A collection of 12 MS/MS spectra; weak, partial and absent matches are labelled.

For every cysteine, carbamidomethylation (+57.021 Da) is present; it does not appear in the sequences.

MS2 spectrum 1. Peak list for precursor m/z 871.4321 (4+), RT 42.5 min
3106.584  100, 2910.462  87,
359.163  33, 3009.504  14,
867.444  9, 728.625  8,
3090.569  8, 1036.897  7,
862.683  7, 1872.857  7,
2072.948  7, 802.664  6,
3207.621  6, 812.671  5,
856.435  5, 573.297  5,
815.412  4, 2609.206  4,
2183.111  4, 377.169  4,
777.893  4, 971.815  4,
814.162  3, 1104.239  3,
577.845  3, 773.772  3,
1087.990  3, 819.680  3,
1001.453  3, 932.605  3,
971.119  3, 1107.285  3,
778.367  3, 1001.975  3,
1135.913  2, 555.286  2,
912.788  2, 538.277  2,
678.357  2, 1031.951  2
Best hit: SSTTPVPSTPLKLTAEGGETGAVWDDGSHDDVKK, weak, 60%
Fragment annotation:
3106.584  100 <y30>, 2910.462  87 <y28>,
359.163  33 <b4-18>, 3009.504  14 <y29>,
867.444  9 <y8-18>, 728.625  8 <?>,
3090.569  8 <?>, 1036.897  7 <?>,
862.683  7 <?>, 1872.857  7 <y18>,
2072.948  7 <y20>, 802.664  6 <y31^4>,
3207.621  6 <y31>, 812.671  5 <?>,
856.435  5 <?>, 573.297  5 <b6>,
815.412  4 <?>, 2609.206  4 <?>,
2183.111  4 <?>, 377.169  4 <b4>,
777.893  4 <?>, 971.815  4 <?>,
814.162  3 <?>, 1104.239  3 <?>,
577.845  3 <?>, 773.772  3 <?>,
1087.990  3 <?>, 819.680  3 <?>,
1001.453  3 <y19^2>, 932.605  3 <?>,
971.119  3 <?>, 1107.285  3 <?>,
778.367  3 <?>, 1001.975  3 <?>,
1135.913  2 <?>, 555.286  2 <b6-18>,
912.788  2 <?>, 538.277  2 <?>,
678.357  2 <?>, 1031.951  2 <?>

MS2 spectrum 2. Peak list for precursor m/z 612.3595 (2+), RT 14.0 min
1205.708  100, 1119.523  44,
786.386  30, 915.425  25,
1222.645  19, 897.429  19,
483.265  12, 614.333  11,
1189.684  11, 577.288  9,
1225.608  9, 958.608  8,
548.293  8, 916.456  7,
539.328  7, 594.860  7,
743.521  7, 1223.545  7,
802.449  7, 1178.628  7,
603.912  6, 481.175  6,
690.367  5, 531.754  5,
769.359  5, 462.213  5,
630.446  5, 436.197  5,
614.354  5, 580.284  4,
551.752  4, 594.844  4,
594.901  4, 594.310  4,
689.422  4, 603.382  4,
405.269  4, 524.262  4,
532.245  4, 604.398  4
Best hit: QHTNIILEKK, weak, 60%
Fragment annotation:
1205.708  100 <?>, 1119.523  44 <?>,
786.386  30 <?>, 915.425  25 <?>,
1222.645  19 <?>, 897.429  19 <?>,
483.265  12 <?>, 614.333  11 <?>,
1189.684  11 <?>, 577.288  9 <?>,
1225.608  9 <?>, 958.608  8 <y8>,
548.293  8 <?>, 916.456  7 <?>,
539.328  7 <y9-18^2>, 594.860  7 <?>,
743.521  7 <?>, 1223.545  7 <?>,
802.449  7 <b7-18>, 1178.628  7 <?>,
603.912  6 <?>, 481.175  6 <?>,
690.367  5 <b6-17>, 531.754  5 <?>,
769.359  5 <?>, 462.213  5 <?>,
630.446  5 <?>, 436.197  5 <?>,
614.354  5 <?>, 580.284  4 <?>,
551.752  4 <?>, 594.844  4 <?>,
594.901  4 <?>, 594.310  4 <b5>,
689.422  4 <?>, 603.382  4 <?>,
405.269  4 <?>, 524.262  4 <?>,
532.245  4 <?>, 604.398  4 <?>

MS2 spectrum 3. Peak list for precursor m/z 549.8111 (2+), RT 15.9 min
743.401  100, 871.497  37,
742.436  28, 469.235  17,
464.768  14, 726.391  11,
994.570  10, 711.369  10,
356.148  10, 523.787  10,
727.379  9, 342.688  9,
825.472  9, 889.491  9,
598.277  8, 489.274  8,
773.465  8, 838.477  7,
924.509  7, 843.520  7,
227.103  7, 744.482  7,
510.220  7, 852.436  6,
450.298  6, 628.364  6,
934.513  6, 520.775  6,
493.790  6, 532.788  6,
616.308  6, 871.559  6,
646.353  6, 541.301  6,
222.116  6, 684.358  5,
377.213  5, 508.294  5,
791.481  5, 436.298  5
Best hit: NLKPEELQK, strong, 95%
Theoretical neutral mass: 1097.6081 Da
Bond coverage: 4 of 8
Fragment annotation:
743.401  100 <y6>, 871.497  37 <y7>,
742.436  28 <?>, 469.235  17 <?>,
464.768  14 <?>, 726.391  11 <?>,
994.570  10 <?>, 711.369  10 <b6>,
356.148  10 <internal PEE>, 523.787  10 <?>,
727.379  9 <?>, 342.688  9 <?>,
825.472  9 <?>, 889.491  9 <?>,
598.277  8 <?>, 489.274  8 <?>,
773.465  8 <?>, 838.477  7 <?>,
924.509  7 <?>, 843.520  7 <?>,
227.103  7 <?>, 744.482  7 <?>,
510.220  7 <?>, 852.436  6 <?>,
450.298  6 <?>, 628.364  6 <?>,
934.513  6 <b8-18>, 520.775  6 <?>,
493.790  6 <?>, 532.788  6 <?>,
616.308  6 <?>, 871.559  6 <?>,
646.353  6 <y5>, 541.301  6 <precursor-17^2>,
222.116  6 <?>, 684.358  5 <?>,
377.213  5 <?>, 508.294  5 <?>,
791.481  5 <?>, 436.298  5 <?>

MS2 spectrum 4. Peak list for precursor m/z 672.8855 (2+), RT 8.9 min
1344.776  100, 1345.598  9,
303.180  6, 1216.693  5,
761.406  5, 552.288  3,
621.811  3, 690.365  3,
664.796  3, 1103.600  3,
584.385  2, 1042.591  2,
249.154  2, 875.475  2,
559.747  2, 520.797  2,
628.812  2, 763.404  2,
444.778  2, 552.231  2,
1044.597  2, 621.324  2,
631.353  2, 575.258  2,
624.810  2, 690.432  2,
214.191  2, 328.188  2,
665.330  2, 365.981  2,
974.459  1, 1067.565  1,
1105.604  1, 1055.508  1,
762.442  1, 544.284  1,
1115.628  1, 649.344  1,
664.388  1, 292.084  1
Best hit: KIQTLASKGDQR, strong, 90%
Theoretical neutral mass: 1343.7521 Da
Bond coverage: 5 of 11
Fragment annotation:
1344.776  100 <precursor>, 1345.598  9 <?>,
303.180  6 <y2>, 1216.693  5 <y11>,
761.406  5 <y7>, 552.288  3 <y10^2>,
621.811  3 <?>, 690.365  3 <y6>,
664.796  3 <?>, 1103.600  3 <y10>,
584.385  2 <b5>, 1042.591  2 <b10>,
249.154  2 <?>, 875.475  2 <?>,
559.747  2 <?>, 520.797  2 <?>,
628.812  2 <?>, 763.404  2 <?>,
444.778  2 <?>, 552.231  2 <?>,
1044.597  2 <?>, 621.324  2 <?>,
631.353  2 <?>, 575.258  2 <?>,
624.810  2 <?>, 690.432  2 <?>,
214.191  2 <a2>, 328.188  2 <?>,
665.330  2 <?>, 365.981  2 <?>,
974.459  1 <?>, 1067.565  1 <?>,
1105.604  1 <?>, 1055.508  1 <?>,
762.442  1 <?>, 544.284  1 <?>,
1115.628  1 <?>, 649.344  1 <?>,
664.388  1 <precursor-17^2>, 292.084  1 <?>

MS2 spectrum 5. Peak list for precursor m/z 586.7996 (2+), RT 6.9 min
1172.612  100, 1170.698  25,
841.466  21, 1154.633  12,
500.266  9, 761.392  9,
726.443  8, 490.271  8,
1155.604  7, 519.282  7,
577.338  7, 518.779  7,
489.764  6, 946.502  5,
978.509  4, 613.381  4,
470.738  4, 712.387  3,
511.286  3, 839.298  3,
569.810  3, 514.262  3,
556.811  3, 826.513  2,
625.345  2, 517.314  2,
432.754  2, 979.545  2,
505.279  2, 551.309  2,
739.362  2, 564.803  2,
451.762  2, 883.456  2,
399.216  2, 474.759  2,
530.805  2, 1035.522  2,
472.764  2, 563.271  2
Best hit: HGHDLITHSR, strong, 90%
Theoretical neutral mass: 1171.5847 Da
Bond coverage: 5 of 9
Fragment annotation:
1172.612  100 <precursor>, 1170.698  25 <?>,
841.466  21 <y7>, 1154.633  12 <?>,
500.266  9 <y4>, 761.392  9 <?>,
726.443  8 <y6>, 490.271  8 <?>,
1155.604  7 <?>, 519.282  7 <?>,
577.338  7 <?>, 518.779  7 <?>,
489.764  6 <y8^2>, 946.502  5 <?>,
978.509  4 <y8>, 613.381  4 <?>,
470.738  4 <?>, 712.387  3 <?>,
511.286  3 <?>, 839.298  3 <?>,
569.810  3 <?>, 514.262  3 <?>,
556.811  3 <?>, 826.513  2 <?>,
625.345  2 <?>, 517.314  2 <?>,
432.754  2 <?>, 979.545  2 <?>,
505.279  2 <?>, 551.309  2 <?>,
739.362  2 <?>, 564.803  2 <?>,
451.762  2 <?>, 883.456  2 <?>,
399.216  2 <y3>, 474.759  2 <?>,
530.805  2 <?>, 1035.522  2 <?>,
472.764  2 <?>, 563.271  2 <?>

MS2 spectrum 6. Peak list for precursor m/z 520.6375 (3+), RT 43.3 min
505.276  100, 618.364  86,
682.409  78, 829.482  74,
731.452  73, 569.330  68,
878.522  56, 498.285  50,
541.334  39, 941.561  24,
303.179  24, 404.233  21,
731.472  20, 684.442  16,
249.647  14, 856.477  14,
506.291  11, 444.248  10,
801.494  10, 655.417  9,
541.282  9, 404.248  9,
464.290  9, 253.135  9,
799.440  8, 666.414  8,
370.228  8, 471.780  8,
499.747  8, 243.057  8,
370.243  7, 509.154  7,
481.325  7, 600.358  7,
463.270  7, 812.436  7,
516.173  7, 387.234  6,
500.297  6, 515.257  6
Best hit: RVNQAIFLLTTGAR, weak, 50%; else RVNQAIFLITTGAR, weak, 50%
Fragment annotation, taking the likeliest candidate:
505.276  100 <y5>, 618.364  86 <y6>,
682.409  78 <b6>, 829.482  74 <b7>,
731.452  73 <y7>, 569.330  68 <b5>,
878.522  56 <y8>, 498.285  50 <b4>,
541.334  39 <?>, 941.561  24 <?>,
303.179  24 <y3>, 404.233  21 <y4>,
731.472  20 <?>, 684.442  16 <?>,
249.647  14 <b4^2>, 856.477  14 <?>,
506.291  11 <?>, 444.248  10 <?>,
801.494  10 <?>, 655.417  9 <?>,
541.282  9 <?>, 404.248  9 <?>,
464.290  9 <?>, 253.135  9 <?>,
799.440  8 <?>, 666.414  8 <?>,
370.228  8 <b3>, 471.780  8 <b8^2>,
499.747  8 <?>, 243.057  8 <?>,
370.243  7 <?>, 509.154  7 <?>,
481.325  7 <?>, 600.358  7 <y6-18>,
463.270  7 <b8-17^2>, 812.436  7 <b7-17>,
516.173  7 <?>, 387.234  6 <?>,
500.297  6 <?>, 515.257  6 <?>

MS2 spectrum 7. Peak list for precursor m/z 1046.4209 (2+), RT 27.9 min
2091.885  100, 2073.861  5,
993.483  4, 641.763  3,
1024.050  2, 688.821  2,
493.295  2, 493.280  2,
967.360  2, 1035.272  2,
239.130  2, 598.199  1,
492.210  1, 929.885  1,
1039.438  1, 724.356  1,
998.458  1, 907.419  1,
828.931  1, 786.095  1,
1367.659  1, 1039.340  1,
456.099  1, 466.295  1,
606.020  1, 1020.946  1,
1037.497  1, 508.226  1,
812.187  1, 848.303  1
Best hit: HEILSDDNAWNCENCSK, weak, 60%
Fragment annotation:
2091.885  100 <?>, 2073.861  5 <?>,
993.483  4 <?>, 641.763  3 <?>,
1024.050  2 <?>, 688.821  2 <?>,
493.295  2 <?>, 493.280  2 <b4>,
967.360  2 <?>, 1035.272  2 <?>,
239.130  2 <?>, 598.199  1 <?>,
492.210  1 <?>, 929.885  1 <?>,
1039.438  1 <?>, 724.356  1 <?>,
998.458  1 <?>, 907.419  1 <?>,
828.931  1 <?>, 786.095  1 <?>,
1367.659  1 <?>, 1039.340  1 <?>,
456.099  1 <?>, 466.295  1 <?>,
606.020  1 <?>, 1020.946  1 <?>,
1037.497  1 <?>, 508.226  1 <y4>,
812.187  1 <?>, 848.303  1 <?>

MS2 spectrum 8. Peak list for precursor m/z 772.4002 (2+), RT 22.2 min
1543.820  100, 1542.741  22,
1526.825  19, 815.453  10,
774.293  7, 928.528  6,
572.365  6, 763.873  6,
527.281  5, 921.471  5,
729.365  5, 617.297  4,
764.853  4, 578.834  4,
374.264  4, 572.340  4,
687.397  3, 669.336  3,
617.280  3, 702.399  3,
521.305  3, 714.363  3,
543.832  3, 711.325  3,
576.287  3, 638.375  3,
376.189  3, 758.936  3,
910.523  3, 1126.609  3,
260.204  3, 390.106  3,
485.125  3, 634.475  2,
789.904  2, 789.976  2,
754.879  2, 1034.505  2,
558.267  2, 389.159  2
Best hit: VCEQVLQDPTAKR, weak, 60%
Fragment annotation:
1543.820  100 <?>, 1542.741  22 <?>,
1526.825  19 <?>, 815.453  10 <y7>,
774.293  7 <?>, 928.528  6 <y8>,
572.365  6 <?>, 763.873  6 <precursor-17^2>,
527.281  5 <?>, 921.471  5 <?>,
729.365  5 <b6>, 617.297  4 <?>,
764.853  4 <?>, 578.834  4 <?>,
374.264  4 <?>, 572.340  4 <?>,
687.397  3 <?>, 669.336  3 <?>,
617.280  3 <?>, 702.399  3 <?>,
521.305  3 <?>, 714.363  3 <y12-17^2>,
543.832  3 <?>, 711.325  3 <?>,
576.287  3 <?>, 638.375  3 <?>,
376.189  3 <?>, 758.936  3 <?>,
910.523  3 <y8-18>, 1126.609  3 <?>,
260.204  3 <?>, 390.106  3 <?>,
485.125  3 <?>, 634.475  2 <?>,
789.904  2 <?>, 789.976  2 <?>,
754.879  2 <?>, 1034.505  2 <?>,
558.267  2 <?>, 389.159  2 <?>

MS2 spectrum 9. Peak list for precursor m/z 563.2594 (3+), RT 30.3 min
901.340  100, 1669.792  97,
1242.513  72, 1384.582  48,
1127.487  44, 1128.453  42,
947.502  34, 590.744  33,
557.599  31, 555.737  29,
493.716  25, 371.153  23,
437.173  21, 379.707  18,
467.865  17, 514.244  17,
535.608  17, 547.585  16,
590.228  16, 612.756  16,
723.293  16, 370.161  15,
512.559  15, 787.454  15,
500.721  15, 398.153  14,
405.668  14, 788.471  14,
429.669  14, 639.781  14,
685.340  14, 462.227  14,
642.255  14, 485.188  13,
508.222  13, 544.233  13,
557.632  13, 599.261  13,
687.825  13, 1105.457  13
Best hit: HSYHSECINNWLK, strong, 90%
Theoretical neutral mass: 1686.7573 Da
Bond coverage: 4 of 12
Fragment annotation:
901.340  100 <b7>, 1669.792  97 <?>,
1242.513  72 <b10>, 1384.582  48 <?>,
1127.487  44 <?>, 1128.453  42 <b9>,
947.502  34 <y7>, 590.744  33 <?>,
557.599  31 <precursor-17^3>, 555.737  29 <b9-18^2>,
493.716  25 <?>, 371.153  23 <b6^2>,
437.173  21 <?>, 379.707  18 <?>,
467.865  17 <?>, 514.244  17 <?>,
535.608  17 <?>, 547.585  16 <?>,
590.228  16 <?>, 612.756  16 <b10-18^2>,
723.293  16 <b6-18>, 370.161  15 <b3-18>,
512.559  15 <?>, 787.454  15 <y6>,
500.721  15 <?>, 398.153  14 <?>,
405.668  14 <?>, 788.471  14 <?>,
429.669  14 <?>, 639.781  14 <?>,
685.340  14 <?>, 462.227  14 <?>,
642.255  14 <?>, 485.188  13 <?>,
508.222  13 <?>, 544.233  13 <?>,
557.632  13 <?>, 599.261  13 <?>,
687.825  13 <?>, 1105.457  13 <?>

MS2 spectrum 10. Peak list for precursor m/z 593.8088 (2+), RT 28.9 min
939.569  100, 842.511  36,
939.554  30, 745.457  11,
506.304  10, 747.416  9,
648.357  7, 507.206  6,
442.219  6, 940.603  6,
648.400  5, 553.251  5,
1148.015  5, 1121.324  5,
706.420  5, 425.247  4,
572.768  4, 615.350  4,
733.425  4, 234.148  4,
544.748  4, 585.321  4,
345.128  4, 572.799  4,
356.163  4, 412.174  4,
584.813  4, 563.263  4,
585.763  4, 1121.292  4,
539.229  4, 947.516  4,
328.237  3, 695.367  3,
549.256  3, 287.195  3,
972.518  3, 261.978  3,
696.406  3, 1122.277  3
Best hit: CSPPPTLSLSK, very strong, 99%
Theoretical neutral mass: 1185.6064 Da
Bond coverage: 5 of 10
Fragment annotation:
939.569  100 <y9>, 842.511  36 <y8>,
939.554  30 <?>, 745.457  11 <y7>,
506.304  10 <internal PPPTL>, 747.416  9 <?>,
648.357  7 <?>, 507.206  6 <?>,
442.219  6 <?>, 940.603  6 <?>,
648.400  5 <y6>, 553.251  5 <?>,
1148.015  5 <?>, 1121.324  5 <?>,
706.420  5 <?>, 425.247  4 <?>,
572.768  4 <?>, 615.350  4 <?>,
733.425  4 <?>, 234.148  4 <y2>,
544.748  4 <?>, 585.321  4 <precursor-18^2 isotope>,
345.128  4 <b3>, 572.799  4 <?>,
356.163  4 <?>, 412.174  4 <?>,
584.813  4 <precursor-18^2>, 563.263  4 <?>,
585.763  4 <?>, 1121.292  4 <?>,
539.229  4 <?>, 947.516  4 <?>,
328.237  3 <?>, 695.367  3 <?>,
549.256  3 <?>, 287.195  3 <?>,
972.518  3 <?>, 261.978  3 <?>,
696.406  3 <?>, 1122.277  3 <?>

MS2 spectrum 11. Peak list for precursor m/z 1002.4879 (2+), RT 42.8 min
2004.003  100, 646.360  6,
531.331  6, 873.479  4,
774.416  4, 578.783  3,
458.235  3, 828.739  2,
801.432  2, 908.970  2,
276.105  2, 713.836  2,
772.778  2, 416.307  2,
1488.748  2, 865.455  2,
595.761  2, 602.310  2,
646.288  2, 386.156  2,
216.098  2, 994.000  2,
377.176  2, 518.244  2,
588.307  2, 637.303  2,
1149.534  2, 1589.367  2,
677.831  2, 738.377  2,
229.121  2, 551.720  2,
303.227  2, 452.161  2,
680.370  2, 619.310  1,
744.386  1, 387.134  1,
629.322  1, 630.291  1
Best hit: GMSQLELEDQVQDDLKR, strong, 90%
Theoretical neutral mass: 2002.9630 Da
Bond coverage: 8 of 16
Fragment annotation:
2004.003  100 <?>, 646.360  6 <y5>,
531.331  6 <y4>, 873.479  4 <y7>,
774.416  4 <y6>, 578.783  3 <?>,
458.235  3 <?>, 828.739  2 <?>,
801.432  2 <?>, 908.970  2 <?>,
276.105  2 <b3>, 713.836  2 <?>,
772.778  2 <?>, 416.307  2 <y3>,
1488.748  2 <?>, 865.455  2 <?>,
595.761  2 <?>, 602.310  2 <?>,
646.288  2 <b6>, 386.156  2 <b4-18>,
216.098  2 <?>, 994.000  2 <precursor-17^2>,
377.176  2 <?>, 518.244  2 <?>,
588.307  2 <?>, 637.303  2 <?>,
1149.534  2 <?>, 1589.367  2 <?>,
677.831  2 <?>, 738.377  2 <?>,
229.121  2 <?>, 551.720  2 <?>,
303.227  2 <?>, 452.161  2 <?>,
680.370  2 <?>, 619.310  1 <?>,
744.386  1 <y12^2>, 387.134  1 <b4-17>,
629.322  1 <y5-17>, 630.291  1 <?>

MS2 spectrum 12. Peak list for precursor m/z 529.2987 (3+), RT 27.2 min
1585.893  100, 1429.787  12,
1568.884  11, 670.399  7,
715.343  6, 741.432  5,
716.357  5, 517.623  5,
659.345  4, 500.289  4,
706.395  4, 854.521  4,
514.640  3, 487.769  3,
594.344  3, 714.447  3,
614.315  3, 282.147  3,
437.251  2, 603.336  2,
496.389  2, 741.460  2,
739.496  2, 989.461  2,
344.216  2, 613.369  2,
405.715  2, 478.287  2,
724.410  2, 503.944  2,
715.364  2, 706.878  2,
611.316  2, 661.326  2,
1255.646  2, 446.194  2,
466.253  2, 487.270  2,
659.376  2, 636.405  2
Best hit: RLETLGALTQGDRR, very strong, 99%
Theoretical neutral mass: 1584.8696 Da
Bond coverage: 9 of 13
Fragment annotation:
1585.893  100 <precursor>, 1429.787  12 <y13>,
1568.884  11 <?>, 670.399  7 <b6>,
715.343  6 <y6-17>, 741.432  5 <b7>,
716.357  5 <?>, 517.623  5 <?>,
659.345  4 <?>, 500.289  4 <b4>,
706.395  4 <b13^2>, 854.521  4 <b8>,
514.640  3 <?>, 487.769  3 <?>,
594.344  3 <y11^2>, 714.447  3 <?>,
614.315  3 <y5-17>, 282.147  3 <?>,
437.251  2 <?>, 603.336  2 <?>,
496.389  2 <?>, 741.460  2 <?>,
739.496  2 <?>, 989.461  2 <?>,
344.216  2 <?>, 613.369  2 <b5>,
405.715  2 <?>, 478.287  2 <b9^2>,
724.410  2 <b7-17>, 503.944  2 <?>,
715.364  2 <?>, 706.878  2 <y13-17^2>,
611.316  2 <?>, 661.326  2 <?>,
1255.646  2 <?>, 446.194  2 <?>,
466.253  2 <?>, 487.270  2 <y9^2>,
659.376  2 <?>, 636.405  2 <?>

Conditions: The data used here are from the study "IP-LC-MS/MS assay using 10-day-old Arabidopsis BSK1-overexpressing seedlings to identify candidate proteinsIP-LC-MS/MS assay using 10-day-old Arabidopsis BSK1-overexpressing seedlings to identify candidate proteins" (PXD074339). Biological source: Arabidopsis thaliana. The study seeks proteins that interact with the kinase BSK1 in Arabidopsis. Conditions of this sample: material: seedlings; time: 10 days; extract: anti-GFP immunoprecipitation. enzyme=trypsin. The mass spectrometer used was timsTOF Pro, with CID as the fragmentation method.